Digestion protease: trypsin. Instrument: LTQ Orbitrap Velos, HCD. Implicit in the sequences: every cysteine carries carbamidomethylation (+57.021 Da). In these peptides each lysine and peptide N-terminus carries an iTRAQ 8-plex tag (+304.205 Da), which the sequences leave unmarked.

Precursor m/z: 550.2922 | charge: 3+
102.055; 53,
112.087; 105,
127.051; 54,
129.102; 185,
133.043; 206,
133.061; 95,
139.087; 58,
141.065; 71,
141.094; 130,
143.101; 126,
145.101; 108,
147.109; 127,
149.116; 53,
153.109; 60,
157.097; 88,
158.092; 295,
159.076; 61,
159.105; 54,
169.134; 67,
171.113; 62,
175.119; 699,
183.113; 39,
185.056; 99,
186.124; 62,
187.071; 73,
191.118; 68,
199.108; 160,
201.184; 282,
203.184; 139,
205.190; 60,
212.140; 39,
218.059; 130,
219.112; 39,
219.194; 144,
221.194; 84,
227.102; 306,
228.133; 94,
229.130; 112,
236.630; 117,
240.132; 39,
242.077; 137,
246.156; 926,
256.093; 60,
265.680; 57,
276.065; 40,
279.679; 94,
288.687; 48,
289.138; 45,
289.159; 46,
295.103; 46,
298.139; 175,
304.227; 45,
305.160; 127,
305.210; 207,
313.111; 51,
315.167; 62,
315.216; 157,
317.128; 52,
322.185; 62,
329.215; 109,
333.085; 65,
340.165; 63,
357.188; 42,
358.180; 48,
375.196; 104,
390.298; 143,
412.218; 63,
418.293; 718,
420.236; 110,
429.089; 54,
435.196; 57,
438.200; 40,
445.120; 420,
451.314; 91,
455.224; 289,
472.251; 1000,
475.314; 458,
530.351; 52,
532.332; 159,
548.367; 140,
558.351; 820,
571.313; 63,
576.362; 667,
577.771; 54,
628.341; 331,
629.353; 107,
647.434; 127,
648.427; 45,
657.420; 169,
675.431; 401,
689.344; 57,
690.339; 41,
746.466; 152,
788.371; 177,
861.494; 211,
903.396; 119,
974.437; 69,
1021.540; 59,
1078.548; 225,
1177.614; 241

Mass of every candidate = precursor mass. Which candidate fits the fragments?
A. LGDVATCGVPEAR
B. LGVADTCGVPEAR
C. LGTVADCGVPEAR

C fits best.

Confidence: 99%
Peak annotations:
175.119 → y_1
246.156 → y_2
375.196 → y_3
472.251 → y_4
236.630 → y_4^2+
571.313 → y_5
628.341 → y_6
788.371 → y_7
903.396 → y_8
974.437 → y_9
418.293 → b_1
475.314 → b_2
576.362 → b_3
675.431 → b_4
746.466 → b_5
861.494 → b_6
1021.540 → b_7
1078.548 → b_8
1177.614 → b_9
158.092 → y_1-17
229.130 → y_2-17
357.188 → y_3-18
455.224 → y_4-17
558.351 → b_3-18
657.420 → b_4-18
390.298 → a_1
548.367 → a_3
647.434 → a_4
129.102 → GV-28 internal
141.065 → GT-18 internal
157.097 → GV internal
159.076 → GT internal
171.113 → VA internal
187.071 → AD internal
199.108 → PE-28 internal
218.059 → CG internal
227.102 → PE internal
276.065 → DC internal
298.139 → PEA internal
317.128 → CGV internal
333.085 → DCG internal
102.055 → immonium E
112.087 → immonium R-17
133.043 → immonium C(cam)
305.210 → cleaved tag
629.353 → y_6 13C
648.427 → a_4 13C